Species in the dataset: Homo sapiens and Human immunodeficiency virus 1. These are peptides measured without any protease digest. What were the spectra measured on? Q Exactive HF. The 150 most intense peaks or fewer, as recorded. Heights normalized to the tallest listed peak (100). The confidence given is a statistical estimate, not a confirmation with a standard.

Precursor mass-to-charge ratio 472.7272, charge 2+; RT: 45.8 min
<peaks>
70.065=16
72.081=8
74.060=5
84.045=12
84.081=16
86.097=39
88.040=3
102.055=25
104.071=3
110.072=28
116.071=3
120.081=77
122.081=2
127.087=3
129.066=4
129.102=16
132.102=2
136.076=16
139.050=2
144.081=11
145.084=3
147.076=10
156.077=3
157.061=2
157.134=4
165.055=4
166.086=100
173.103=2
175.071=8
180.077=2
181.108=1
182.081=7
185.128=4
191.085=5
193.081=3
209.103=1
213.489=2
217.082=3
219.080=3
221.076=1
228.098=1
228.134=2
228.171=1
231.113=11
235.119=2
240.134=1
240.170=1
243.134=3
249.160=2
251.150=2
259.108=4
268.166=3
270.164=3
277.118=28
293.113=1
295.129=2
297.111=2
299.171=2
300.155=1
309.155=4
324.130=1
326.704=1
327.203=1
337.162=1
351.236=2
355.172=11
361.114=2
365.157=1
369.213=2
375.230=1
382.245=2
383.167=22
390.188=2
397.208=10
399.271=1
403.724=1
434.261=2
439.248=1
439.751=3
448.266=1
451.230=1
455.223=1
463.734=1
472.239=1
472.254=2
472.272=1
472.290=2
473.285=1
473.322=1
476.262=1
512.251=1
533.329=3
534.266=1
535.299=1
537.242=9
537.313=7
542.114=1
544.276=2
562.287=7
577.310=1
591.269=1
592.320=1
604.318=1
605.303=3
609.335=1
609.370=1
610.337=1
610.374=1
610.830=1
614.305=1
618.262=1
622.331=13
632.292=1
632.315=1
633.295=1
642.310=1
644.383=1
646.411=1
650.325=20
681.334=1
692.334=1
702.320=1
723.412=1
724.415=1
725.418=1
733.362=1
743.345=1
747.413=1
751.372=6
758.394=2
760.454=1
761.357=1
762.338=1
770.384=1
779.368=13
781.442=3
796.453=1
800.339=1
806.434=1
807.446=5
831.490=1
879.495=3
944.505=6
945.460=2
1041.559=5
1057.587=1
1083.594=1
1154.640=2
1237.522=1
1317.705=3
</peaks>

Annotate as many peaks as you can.
166.086 = y1 +F; 295.129 = y2 +E; 562.287 = y5 +PGL; 770.384 = y7 +AH; 175.071 = b2 +SS; 383.167 = b4 +AH; 537.242 = b6 +PG; 650.325 = b7 +L; 779.368 = b8 +E; 390.188 = b8 2+; 277.118 = y2-H2O; 544.276 = y5-H2O; 681.334 = y6-H2O; 157.061 = b2-H2O; 228.098 = b3-H2O; 365.157 = b4-H2O; 632.315 = b7-H2O; 761.357 = b8-H2O; 147.076 = a2; 355.172 = a4; 622.331 = a7; 751.372 = a8; 181.108 = int(AH-CO); 209.103 = int(AH); 235.119 = int(HP); 243.134 = int(LE); 268.166 = int(PGL); 300.155 = int(GLE); 397.208 = int(PGLE); 70.065 = P immonium; 84.045 = E-H2O immonium; 86.097 = L/I immonium; 102.055 = E immonium; 110.072 = H immonium; 120.081 = F immonium

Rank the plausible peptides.
SSAHPGLEF
Match confidence: confident, 99%
Other candidates: none in contention